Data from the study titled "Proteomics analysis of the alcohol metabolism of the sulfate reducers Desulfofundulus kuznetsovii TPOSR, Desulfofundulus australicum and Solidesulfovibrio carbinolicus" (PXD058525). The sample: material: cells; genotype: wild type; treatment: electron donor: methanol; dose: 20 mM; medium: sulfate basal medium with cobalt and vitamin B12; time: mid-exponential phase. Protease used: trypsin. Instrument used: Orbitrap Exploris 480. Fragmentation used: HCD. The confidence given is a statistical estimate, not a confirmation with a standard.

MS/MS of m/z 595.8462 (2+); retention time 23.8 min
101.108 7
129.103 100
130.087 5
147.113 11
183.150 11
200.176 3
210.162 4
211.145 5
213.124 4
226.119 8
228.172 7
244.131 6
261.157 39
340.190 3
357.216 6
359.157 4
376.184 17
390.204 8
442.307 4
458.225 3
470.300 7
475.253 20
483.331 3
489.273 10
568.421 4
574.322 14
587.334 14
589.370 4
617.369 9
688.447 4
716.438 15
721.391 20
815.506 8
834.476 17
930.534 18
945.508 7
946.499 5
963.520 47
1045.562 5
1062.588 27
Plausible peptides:
1) KVELFVVDNK	0.99
Modifications: none; Mass error: +6.0 ppm; Bonds covered: 9 of 9; Source protein: Branched-chain amino acid ABC transporter substrate-binding protein (C3Y92_17500, A0A4P6HNV8); Neutral mass: 1189.678 Da; Residues whose order the peaks leave open: none
Fragment matches: {"147.113": "y1", "261.157": "y2", "376.184": "y3", "475.253": "y4", "574.322": "y5", "721.391": "y6", "834.476": "y7", "963.520": "y8", "1062.588": "y9", "228.172": "b2", "357.216": "b3", "470.300": "b4", "617.369": "b5", "716.438": "b6", "815.506": "b7", "930.534": "b8", "129.103": "y1-18", "130.087": "y1-17", "244.131": "y2-17", "359.157": "y3-17", "458.225": "y4-17", "945.508": "y8-18", "946.499": "y8-17", "1045.562": "y9-17", "210.162": "b2-18", "211.145": "b2-17", "340.190": "b3-17", "101.108": "a1", "200.176": "a2", "442.307": "a4", "589.370": "a5", "688.447": "a6", "587.334": "parent-17^2", "390.204": "internal ELF", "489.273": "internal VELF"}